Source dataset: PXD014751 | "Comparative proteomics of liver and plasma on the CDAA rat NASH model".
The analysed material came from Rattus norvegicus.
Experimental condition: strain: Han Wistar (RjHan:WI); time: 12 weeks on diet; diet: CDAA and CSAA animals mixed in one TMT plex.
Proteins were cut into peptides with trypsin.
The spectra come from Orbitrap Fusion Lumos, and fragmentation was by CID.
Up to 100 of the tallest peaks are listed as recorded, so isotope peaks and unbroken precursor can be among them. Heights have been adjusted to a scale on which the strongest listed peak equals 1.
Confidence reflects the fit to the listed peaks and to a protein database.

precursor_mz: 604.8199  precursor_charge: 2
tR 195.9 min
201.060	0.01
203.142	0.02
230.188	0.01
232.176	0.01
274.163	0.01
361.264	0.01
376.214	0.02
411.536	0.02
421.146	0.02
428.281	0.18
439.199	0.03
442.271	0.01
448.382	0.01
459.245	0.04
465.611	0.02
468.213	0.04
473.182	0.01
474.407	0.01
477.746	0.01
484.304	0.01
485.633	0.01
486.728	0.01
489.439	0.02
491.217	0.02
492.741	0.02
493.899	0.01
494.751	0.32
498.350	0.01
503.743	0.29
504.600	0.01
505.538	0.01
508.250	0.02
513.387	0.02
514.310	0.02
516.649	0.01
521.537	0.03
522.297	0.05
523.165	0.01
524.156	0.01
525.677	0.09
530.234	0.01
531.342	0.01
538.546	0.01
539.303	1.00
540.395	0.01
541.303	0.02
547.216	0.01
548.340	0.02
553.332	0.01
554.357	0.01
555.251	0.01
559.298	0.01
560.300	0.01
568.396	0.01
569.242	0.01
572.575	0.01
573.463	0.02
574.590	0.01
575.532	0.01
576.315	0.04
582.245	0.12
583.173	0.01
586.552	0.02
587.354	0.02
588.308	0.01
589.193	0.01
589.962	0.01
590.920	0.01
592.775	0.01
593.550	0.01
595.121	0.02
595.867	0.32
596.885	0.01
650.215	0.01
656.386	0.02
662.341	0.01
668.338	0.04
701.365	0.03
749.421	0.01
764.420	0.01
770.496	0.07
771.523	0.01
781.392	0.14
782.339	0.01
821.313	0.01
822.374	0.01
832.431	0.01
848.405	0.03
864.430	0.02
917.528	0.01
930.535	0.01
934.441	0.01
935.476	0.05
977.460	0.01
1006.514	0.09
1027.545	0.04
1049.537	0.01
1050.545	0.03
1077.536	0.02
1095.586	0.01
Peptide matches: {"[TMT6plex]-DNLEFSAAL": "90%"}
PTMs: a TMT 6/10/11-plex tag on the N-terminus | Molecular formula: C51[13C]4H86N11[15N]O18 | Calculated mass: 1207.6288 Da | Measured neutral mass: 1207.625 Da | Peptide ends: one end was not made by the enzyme
Annotated peaks:
203.142 y2
459.245 b2
701.365 b4
848.405 b5
864.430 y8
935.476 b6
1006.514 b7
1049.537 a8
1077.536 b8